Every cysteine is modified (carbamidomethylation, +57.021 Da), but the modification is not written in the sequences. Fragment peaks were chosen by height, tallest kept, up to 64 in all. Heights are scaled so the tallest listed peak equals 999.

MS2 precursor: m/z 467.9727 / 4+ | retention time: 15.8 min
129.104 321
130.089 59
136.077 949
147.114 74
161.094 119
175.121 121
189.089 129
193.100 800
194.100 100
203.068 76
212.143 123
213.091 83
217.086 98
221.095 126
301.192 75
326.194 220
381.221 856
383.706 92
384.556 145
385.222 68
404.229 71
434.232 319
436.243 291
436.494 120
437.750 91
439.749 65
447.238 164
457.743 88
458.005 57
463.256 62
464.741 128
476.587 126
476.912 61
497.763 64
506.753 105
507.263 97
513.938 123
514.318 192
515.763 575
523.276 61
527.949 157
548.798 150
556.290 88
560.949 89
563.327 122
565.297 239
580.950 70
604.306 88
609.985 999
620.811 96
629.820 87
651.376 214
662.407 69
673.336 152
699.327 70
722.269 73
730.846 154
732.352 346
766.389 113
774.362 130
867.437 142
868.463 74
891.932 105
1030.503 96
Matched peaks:
| m/z | ion |
|---|---|
| 147.114 | y1 |
| 301.192 | y3 |
| 514.318 | y5 |
| 651.376 | y6 |
| 326.194 | y6++ |
| 766.389 | y7 |
| 383.706 | y7++ |
| 867.437 | y8 |
| 434.232 | y8++ |
| 1030.503 | y9 |
| 515.763 | y9++ |
| 565.297 | y10++ |
| 629.820 | y11++ |
| 673.336 | y12++ |
| 730.846 | y13++ |
| 774.362 | y14++ |
| 221.095 | b2 |
| 129.104 | y1-H2O |
| 130.089 | y1-NH3 |
| 506.753 | y9-H2O++ |
| 556.290 | y10-H2O++ |
| 620.811 | y11-H2O++ |
| 722.269 | b7-H2O |
| 193.100 | a2 |
| 161.094 | int(TS-CO) |
| 189.089 | int(TS) |
| 203.068 | int(SD) |
| 217.086 | int(SE) |
| 136.077 | immonium Y |
Likeliest peptide: GYTSDSEVYTDHGRPGK (99%)
PTMs: none; Molecular formula: C79H117N23O30; Calculated mass: 1867.8337 Da; Precursor neutral mass: 1867.862 Da; Stretches of unproven order: G1-Y2, G13-R14, P15-G16

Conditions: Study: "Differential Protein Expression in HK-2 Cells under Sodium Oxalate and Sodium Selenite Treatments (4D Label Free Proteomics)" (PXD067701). organism=Homo sapiens. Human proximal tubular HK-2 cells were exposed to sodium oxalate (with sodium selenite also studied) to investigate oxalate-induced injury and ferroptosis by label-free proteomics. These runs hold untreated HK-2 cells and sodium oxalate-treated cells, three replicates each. The sample: strain: HK-2; material: cells. The digesting enzyme was trypsin. Which instrument and fragmentation? Q Exactive and HCD.